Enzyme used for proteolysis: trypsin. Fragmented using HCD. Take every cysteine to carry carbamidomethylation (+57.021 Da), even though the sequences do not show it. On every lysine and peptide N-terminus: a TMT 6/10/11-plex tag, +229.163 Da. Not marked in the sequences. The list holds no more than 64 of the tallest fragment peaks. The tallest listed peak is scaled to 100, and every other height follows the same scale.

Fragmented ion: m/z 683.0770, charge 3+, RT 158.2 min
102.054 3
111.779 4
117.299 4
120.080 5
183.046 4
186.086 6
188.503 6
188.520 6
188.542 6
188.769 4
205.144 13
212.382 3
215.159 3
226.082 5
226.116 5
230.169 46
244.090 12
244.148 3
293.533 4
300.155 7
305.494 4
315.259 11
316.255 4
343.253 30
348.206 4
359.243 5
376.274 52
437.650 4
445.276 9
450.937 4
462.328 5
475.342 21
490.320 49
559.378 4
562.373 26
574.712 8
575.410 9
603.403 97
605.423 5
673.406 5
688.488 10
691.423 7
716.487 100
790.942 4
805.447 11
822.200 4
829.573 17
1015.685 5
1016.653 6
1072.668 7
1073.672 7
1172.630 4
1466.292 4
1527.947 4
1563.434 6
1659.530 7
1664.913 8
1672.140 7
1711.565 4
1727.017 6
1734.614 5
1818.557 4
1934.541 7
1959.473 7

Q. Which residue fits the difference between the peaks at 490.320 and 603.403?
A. That is a gap of 113.083, so it matches leucine or isoleucine (L/I) (residue mass 113.084).

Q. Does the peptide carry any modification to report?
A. No, none.

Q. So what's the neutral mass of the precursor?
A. By the relation M = (m/z − 1.00728) × 3, M is 2046.209 Da.

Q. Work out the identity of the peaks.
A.
376.274: y1
475.342: y2
562.373: y3
343.253: b1
490.320: b2
603.403: b3
716.487: b4
829.573: b5
673.406: y4-H2O
315.259: a1
462.328: a2
575.410: a3
688.488: a4
186.086: internal AN
226.082: internal NE-H2O
244.090: internal NE
300.155: internal IAD
102.054: Imm-E
120.080: Imm-F
230.169: whole tag

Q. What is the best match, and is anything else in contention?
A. IFLIIADGVANESVK
Chance of being right: 99%